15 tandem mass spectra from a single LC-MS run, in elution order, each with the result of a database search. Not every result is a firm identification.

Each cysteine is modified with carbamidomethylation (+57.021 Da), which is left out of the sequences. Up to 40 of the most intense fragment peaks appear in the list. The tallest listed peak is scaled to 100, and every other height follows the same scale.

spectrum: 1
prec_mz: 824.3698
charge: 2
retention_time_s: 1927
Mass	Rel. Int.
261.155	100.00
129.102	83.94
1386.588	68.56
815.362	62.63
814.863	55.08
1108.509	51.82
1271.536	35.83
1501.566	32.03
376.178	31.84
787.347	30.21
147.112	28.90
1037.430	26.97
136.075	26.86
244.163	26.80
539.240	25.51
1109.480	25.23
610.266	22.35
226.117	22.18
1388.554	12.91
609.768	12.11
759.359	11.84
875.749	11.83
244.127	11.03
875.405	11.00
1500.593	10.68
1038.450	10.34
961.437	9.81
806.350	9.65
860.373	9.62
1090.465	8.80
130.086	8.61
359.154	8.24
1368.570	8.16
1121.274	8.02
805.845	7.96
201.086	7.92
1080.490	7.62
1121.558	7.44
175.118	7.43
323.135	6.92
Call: EAIDRSDSYAYDNK as its M+1 isotope (very high, 99%)
Intensity explained: 78%
Cleavages seen: 9 of 13
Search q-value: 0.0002
What each peak is: 147.112 y1, 261.155 y2, 376.178 y3, 539.240 y4, 860.373 y7, 609.768 y10(2+), 759.359 y13(2+), 201.086 b2, 787.347 b7, 1037.430 b9, 1108.509 b10, 1271.536 b11, 1386.588 b12, 1500.593 b13, 129.102 y1-H2O, 130.086 y1-NH3, 244.127 y2-NH3, 359.154 y3-NH3, 1090.465 b10-H2O, 1368.570 b12-H2O, 1080.490 a10, 814.863 precursor-H2O(2+), 815.362 precursor-NH3(2+), 136.075 imm. Y, 610.266 y10(2+) iso1

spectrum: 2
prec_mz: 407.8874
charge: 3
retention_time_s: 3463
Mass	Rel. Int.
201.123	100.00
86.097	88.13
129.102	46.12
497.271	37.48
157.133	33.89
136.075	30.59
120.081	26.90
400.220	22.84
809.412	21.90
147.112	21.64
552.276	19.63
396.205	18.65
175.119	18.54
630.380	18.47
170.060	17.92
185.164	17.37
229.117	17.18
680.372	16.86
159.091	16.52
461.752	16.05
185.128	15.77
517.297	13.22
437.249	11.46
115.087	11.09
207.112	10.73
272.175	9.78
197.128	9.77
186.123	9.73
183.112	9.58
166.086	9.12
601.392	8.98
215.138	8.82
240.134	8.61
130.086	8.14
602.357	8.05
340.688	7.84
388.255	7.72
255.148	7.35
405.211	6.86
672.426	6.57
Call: DLALEKDYVR (very high, 99%)
Intensity explained: 58%
Cleavages seen: 7 of 9
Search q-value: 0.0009
What each peak is: 175.119 y1, 437.249 y3, 552.276 y4, 680.372 y5, 340.688 y5(2+), 809.412 y6, 405.211 y6(2+), 461.752 y7(2+), 497.271 y8(2+), 229.117 b2, 396.205 y6-H2O(2+), 201.123 a2, 157.133 internal-LA-CO, 185.128 internal-LA, 86.097 imm. L/I, 136.075 imm. Y

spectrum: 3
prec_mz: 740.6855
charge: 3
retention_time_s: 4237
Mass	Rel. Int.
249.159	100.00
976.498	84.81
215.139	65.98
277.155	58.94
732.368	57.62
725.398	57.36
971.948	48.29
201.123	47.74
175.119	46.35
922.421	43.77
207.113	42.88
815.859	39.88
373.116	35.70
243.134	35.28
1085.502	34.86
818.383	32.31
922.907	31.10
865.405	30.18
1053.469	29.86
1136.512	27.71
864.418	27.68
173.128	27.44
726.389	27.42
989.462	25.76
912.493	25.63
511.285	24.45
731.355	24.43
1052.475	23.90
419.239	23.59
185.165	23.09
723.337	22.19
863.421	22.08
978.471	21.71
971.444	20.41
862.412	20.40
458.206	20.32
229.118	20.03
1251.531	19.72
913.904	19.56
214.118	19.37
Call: IYVNVNAGHDGNGTEQMPFR as its M+1 isotope (high, 90%)
Intensity explained: 35%
Cleavages seen: 9 of 19
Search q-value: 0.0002
What each peak is: 175.119 y1, 419.239 y3, 1136.512 y10, 1251.531 y11, 815.859 y15(2+), 865.405 y16(2+), 922.421 y17(2+), 971.948 y18(2+), 1053.469 y19(2+), 277.155 b2, 913.904 y17-NH3(2+), 249.159 a2

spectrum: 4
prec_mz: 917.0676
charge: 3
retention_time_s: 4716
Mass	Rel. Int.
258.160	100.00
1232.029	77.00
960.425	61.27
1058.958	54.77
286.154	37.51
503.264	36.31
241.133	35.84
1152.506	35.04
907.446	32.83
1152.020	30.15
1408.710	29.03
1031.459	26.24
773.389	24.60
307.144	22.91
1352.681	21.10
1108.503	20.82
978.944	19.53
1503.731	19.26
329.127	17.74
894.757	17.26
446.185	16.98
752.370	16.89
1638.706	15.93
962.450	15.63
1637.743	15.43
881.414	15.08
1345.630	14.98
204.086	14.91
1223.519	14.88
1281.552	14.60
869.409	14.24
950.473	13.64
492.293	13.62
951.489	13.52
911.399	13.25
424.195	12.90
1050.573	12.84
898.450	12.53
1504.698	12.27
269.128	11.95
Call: WVCSVCGYVYEGEKAPEACPVCK as its M+1 isotope (very high, 99%)
Intensity explained: 58%
Cleavages seen: 12 of 22
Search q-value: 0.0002
What each peak is: 307.144 y2, 503.264 y4, 960.425 y8, 1031.459 y9, 1345.630 y12, 1637.743 y14, 978.944 y17(2+), 1058.958 y18(2+), 1108.503 y19(2+), 1152.020 y20(2+), 1232.029 y21(2+), 1281.552 y22(2+), 286.154 b2, 446.185 b3, 1223.519 y21-NH3(2+), 258.160 a2, 329.127 internal-ACP

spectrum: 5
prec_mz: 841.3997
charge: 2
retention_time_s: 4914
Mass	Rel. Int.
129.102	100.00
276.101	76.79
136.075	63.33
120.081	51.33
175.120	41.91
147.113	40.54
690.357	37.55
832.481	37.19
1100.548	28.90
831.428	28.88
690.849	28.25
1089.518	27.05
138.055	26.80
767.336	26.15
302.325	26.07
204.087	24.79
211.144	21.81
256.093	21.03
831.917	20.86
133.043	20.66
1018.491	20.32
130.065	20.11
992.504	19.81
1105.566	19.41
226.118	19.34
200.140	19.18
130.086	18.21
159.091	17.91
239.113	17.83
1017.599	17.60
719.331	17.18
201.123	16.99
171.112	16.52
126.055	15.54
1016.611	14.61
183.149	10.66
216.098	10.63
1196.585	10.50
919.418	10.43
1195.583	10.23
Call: KQEDFAAEVAAQM[Oxidation]AGV as its M+1 isotope (moderate, 70%)
What each peak is: 719.331 b6, 919.418 b8, 1018.491 b9, 1089.518 b10, 120.081 imm. F

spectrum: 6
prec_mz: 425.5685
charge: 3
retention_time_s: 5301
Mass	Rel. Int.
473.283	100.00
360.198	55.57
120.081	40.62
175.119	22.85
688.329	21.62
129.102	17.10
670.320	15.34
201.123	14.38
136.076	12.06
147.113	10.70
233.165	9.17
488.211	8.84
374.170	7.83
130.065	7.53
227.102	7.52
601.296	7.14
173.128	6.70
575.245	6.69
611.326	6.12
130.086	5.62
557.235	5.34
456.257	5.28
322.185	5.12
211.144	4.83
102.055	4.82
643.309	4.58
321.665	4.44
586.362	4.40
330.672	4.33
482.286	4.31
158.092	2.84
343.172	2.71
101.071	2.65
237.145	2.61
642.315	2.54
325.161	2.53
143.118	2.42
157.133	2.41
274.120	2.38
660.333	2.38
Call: IPEFNSIIGQR as its M+1 isotope (very high, 99%)
Intensity explained: 76%
Cleavages seen: 6 of 10
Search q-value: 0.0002
Protein match: Meprin A subunit alpha (MEP1A, Q16819)
What each peak is: 175.119 y1, 360.198 y3, 473.283 y4, 237.145 y4(2+), 586.362 y5, 211.144 b2, 601.296 b5, 688.329 b6, 158.092 y1-NH3, 343.172 y3-NH3, 456.257 y4-NH3, 670.320 b6-H2O, 660.333 a6, 173.128 internal-SI-CO, 201.123 internal-SI, 227.102 internal-PE, 374.170 internal-PEF, 488.211 internal-PEFN, 575.245 internal-PEFNS, 101.071 imm. Q, 102.055 imm. E, 120.081 imm. F

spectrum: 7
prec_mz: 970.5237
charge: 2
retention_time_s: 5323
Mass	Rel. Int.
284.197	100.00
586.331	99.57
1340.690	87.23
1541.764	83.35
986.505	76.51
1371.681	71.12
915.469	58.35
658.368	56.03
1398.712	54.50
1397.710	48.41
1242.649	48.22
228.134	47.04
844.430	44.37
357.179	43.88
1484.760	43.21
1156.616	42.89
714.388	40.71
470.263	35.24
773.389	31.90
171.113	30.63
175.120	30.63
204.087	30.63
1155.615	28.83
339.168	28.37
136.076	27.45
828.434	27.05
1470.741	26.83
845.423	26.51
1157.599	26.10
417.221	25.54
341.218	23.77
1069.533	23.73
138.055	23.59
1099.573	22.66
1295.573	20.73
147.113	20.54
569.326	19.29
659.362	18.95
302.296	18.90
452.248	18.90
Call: VAIIGSGPSGLAAADQLNQR as its M+2 isotope (very high, 99%)
Intensity explained: 57%
Cleavages seen: 15 of 19
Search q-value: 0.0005
What each peak is: 175.120 y1, 417.221 y3, 658.368 y5, 773.389 y6, 844.430 y7, 915.469 y8, 986.505 y9, 1099.573 y10, 1156.616 y11, 1340.690 y13, 1397.710 y14, 1484.760 y15, 1541.764 y16, 171.113 b2, 284.197 b3, 228.134 internal-LN, 357.179 internal-DQL, 1398.712 y14 iso1

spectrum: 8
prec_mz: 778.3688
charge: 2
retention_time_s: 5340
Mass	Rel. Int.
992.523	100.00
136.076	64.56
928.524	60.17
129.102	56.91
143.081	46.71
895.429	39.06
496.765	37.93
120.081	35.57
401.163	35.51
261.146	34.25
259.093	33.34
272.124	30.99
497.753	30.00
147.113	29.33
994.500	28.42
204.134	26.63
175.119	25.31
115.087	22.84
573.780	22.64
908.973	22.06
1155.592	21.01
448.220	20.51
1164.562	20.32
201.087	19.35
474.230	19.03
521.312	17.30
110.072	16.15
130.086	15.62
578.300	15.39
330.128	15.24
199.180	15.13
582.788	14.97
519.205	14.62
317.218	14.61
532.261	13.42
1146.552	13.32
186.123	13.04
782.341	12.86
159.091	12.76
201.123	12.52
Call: AAEEYPM[Oxidation]NLGFLGK (high, 85%)
Intensity explained: 66%
Cleavages seen: 8 of 13
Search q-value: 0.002
What each peak is: 147.113 y1, 204.134 y2, 317.218 y3, 521.312 y5, 992.523 y9, 496.765 y9(2+), 1155.592 y10, 578.300 y10(2+), 143.081 b2, 272.124 b3, 401.163 b4, 129.102 y1-H2O, 130.086 y1-NH3, 186.123 y2-H2O, 928.524 y9-CH4SO, 115.087 a2, 201.087 internal-AE, 259.093 internal-EE, 330.128 internal-AEE, 519.205 internal-EEYP, 120.081 imm. F, 136.076 imm. Y

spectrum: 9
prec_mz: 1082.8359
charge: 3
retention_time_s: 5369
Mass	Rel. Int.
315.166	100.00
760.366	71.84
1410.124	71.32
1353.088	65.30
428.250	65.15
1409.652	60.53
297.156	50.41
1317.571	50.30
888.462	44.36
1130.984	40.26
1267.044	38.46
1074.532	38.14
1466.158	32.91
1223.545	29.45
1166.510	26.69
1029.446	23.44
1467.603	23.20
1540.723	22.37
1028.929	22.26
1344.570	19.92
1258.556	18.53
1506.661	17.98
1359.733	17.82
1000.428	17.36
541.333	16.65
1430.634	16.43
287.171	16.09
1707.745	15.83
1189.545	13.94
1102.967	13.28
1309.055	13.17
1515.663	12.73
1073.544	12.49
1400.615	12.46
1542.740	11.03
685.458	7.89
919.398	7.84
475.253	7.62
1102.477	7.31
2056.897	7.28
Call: NTVIIATSNAGFGYESNSTEDADKPELMDR as its M+1 isotope (very high, 99%)
Intensity explained: 77%
Cleavages seen: 17 of 29
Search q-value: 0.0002
What each peak is: 760.366 y6, 888.462 y7, 1074.532 y9, 1189.545 y10, 1506.661 y13, 1707.745 y15, 1000.428 y17(2+), 2056.897 y18, 1028.929 y18(2+), 1102.477 y19(2+), 1130.984 y20(2+), 1166.510 y21(2+), 1223.545 y22(2+), 1267.044 y23(2+), 1317.571 y24(2+), 1353.088 y25(2+), 1409.652 y26(2+), 1466.158 y27(2+), 315.166 b3, 428.250 b4, 541.333 b5, 1309.055 y24-NH3(2+), 1344.570 y25-NH3(2+), 1400.615 y26-H2O(2+), 297.156 b3-H2O, 287.171 a3

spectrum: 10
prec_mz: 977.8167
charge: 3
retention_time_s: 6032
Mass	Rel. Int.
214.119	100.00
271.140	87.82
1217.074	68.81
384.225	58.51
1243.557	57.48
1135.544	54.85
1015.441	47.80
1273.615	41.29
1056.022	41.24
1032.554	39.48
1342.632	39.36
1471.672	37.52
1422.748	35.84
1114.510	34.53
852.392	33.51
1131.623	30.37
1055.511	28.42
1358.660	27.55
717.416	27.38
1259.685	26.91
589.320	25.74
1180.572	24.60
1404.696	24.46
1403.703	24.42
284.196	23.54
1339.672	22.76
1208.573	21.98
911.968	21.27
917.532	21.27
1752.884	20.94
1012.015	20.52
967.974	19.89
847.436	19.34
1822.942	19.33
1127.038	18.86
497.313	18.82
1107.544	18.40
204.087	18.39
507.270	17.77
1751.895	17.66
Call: NVGLLYCSAEANSQYQVDTVKAELEK as its M+2 isotope (very high, 99%)
Intensity explained: 69%
Cleavages seen: 16 of 25
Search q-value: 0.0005
What each peak is: 589.320 y5, 717.416 y6, 917.532 y8, 1032.554 y9, 1131.623 y10, 1259.685 y11, 1422.748 y12, 1751.895 y15, 1822.942 y16, 911.968 y16(2+), 1012.015 y18(2+), 1055.511 y19(2+), 1135.544 y20(2+), 1217.074 y21(2+), 1273.615 y22(2+), 1358.660 y24(2+), 214.119 b2, 271.140 b3, 384.225 b4, 497.313 b5, 967.974 y17-NH3(2+), 1127.038 y20-NH3(2+), 1208.573 y21-NH3(2+), 284.196 internal-GLL, 1056.022 y19(2+) iso1, 1752.884 y15 iso1

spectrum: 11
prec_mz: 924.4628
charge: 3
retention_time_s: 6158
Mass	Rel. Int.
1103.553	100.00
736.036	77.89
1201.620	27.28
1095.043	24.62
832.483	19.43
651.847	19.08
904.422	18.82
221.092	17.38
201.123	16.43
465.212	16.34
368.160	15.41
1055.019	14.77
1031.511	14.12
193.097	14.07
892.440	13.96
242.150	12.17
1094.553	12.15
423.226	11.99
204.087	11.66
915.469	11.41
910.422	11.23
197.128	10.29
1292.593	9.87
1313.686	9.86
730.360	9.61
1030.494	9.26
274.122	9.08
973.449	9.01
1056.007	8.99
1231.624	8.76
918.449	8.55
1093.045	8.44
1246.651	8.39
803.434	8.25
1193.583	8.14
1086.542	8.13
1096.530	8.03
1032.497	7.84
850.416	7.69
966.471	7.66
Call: GYFPVPPIDHTQDLRDDMVANLQK as its M+2 isotope (high, 90%)
Intensity explained: 49%
Cleavages seen: 8 of 23
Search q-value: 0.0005
What each peak is: 803.434 y7, 651.847 y11(2+), 892.440 y15(2+), 1055.019 y18(2+), 1103.553 y19(2+), 1201.620 y21(2+), 221.092 b2, 368.160 b3, 465.212 b4, 1094.553 y19-H2O(2+), 1095.043 y19-NH3(2+), 193.097 a2, 197.128 internal-PV, 242.150 internal-LQ, 423.226 internal-PPID

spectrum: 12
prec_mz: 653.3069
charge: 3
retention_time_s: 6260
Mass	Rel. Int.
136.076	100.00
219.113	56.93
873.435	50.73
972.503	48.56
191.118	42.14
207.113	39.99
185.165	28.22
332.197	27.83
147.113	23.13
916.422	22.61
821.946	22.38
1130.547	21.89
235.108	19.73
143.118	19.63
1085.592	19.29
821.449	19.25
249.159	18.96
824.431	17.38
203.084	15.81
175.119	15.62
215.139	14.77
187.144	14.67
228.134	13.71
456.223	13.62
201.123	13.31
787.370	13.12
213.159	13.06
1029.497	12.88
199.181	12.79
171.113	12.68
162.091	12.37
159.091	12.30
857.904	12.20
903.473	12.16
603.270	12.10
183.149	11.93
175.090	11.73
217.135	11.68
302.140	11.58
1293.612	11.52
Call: FSGAEATYTIESLMHDGK as its M+1 isotope (high, 90%)
Intensity explained: 33%
Cleavages seen: 8 of 17
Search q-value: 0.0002
What each peak is: 147.113 y1, 456.223 y4, 787.370 y7, 916.422 y8, 1029.497 y9, 1130.547 y10, 1293.612 y11, 235.108 b2, 302.140 y3-NH3, 207.113 a2, 136.076 imm. Y

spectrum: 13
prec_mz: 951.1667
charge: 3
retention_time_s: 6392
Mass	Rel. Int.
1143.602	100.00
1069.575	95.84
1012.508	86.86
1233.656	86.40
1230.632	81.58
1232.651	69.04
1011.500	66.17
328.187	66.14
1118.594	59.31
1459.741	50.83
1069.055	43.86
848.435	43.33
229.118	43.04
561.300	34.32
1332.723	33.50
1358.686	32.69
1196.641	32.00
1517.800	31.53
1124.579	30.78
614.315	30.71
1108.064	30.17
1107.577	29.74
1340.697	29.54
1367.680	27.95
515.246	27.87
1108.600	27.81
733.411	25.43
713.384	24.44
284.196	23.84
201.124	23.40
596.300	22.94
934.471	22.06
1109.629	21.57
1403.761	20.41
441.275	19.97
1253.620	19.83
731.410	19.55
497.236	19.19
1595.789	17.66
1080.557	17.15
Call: VATDAGVVLGVSGKDINELYDTTAAIEK as its M+2 isotope (very high, 99%)
Intensity explained: 52%
Cleavages seen: 14 of 27
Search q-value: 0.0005
What each peak is: 733.411 y7, 848.435 y8, 1011.500 y9, 1124.579 y10, 1253.620 y11, 1367.680 y12, 1595.789 y14, 934.471 y17(2+), 1012.508 y19(2+), 1069.055 y20(2+), 1118.594 y21(2+), 1196.641 y23(2+), 515.246 b6, 614.315 b7, 713.384 b8, 1069.575 b12, 1107.577 y10-NH3, 497.236 b6-H2O, 596.300 b7-H2O, 1108.600 b13-H2O, 201.124 internal-DI-CO, 229.118 internal-DI

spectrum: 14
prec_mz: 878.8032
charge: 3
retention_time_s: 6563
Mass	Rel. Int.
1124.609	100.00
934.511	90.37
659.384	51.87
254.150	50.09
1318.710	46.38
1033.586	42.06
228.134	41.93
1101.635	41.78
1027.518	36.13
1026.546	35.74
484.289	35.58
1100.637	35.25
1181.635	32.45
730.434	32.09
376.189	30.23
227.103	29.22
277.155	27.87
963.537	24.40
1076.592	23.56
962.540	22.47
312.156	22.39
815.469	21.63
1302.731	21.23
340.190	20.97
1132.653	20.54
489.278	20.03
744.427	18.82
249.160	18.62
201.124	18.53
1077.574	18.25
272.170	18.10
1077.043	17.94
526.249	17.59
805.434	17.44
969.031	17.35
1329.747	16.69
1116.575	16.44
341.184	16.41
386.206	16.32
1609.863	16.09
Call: GTINPVDVDIYKGEVVGFAGLLGSGR as its M+1 isotope (very high, 99%)
Intensity explained: 62%
Cleavages seen: 13 of 25
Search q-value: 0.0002
What each peak is: 376.189 y4, 489.278 y5, 659.384 y7, 730.434 y8, 934.511 y10, 1033.586 y11, 1132.653 y12, 1318.710 y14, 1609.863 y16, 805.434 y16(2+), 969.031 y19(2+), 1026.546 y20(2+), 1124.609 y22(2+), 1181.635 y23(2+), 386.206 b4, 254.150 b3-H2O, 228.134 internal-IN, 249.160 internal-IY-CO, 277.155 internal-IY, 312.156 internal-PVD, 526.249 internal-PVDVD

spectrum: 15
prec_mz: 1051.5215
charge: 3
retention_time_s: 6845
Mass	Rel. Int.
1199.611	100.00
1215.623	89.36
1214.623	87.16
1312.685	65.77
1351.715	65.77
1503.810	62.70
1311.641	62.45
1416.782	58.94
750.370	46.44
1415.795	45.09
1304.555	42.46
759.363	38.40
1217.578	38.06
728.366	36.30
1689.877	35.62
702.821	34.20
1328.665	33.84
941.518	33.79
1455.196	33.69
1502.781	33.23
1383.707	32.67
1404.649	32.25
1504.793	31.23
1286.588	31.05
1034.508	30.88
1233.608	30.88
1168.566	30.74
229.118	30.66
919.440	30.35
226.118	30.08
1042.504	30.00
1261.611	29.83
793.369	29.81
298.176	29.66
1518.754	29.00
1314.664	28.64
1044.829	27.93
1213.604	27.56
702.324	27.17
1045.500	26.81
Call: EVAPYKEQDEDVLSYALFPQVATDFFK as its M+3 isotope (high, 90%)
Intensity explained: 30%
Cleavages seen: 7 of 26
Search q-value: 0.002
What each peak is: 728.366 y6, 1199.611 y10, 1312.685 y11, 1383.707 y12, 229.118 b2, 1304.555 b11, 702.324 b12(2+), 919.440 b16(2+), 1042.504 b9-H2O, 793.369 b14-H2O(2+), 1044.829 precursor-NH3(3+), 702.821 b12(2+) iso1

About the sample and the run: Proteins were subjected to digestion with trypsin.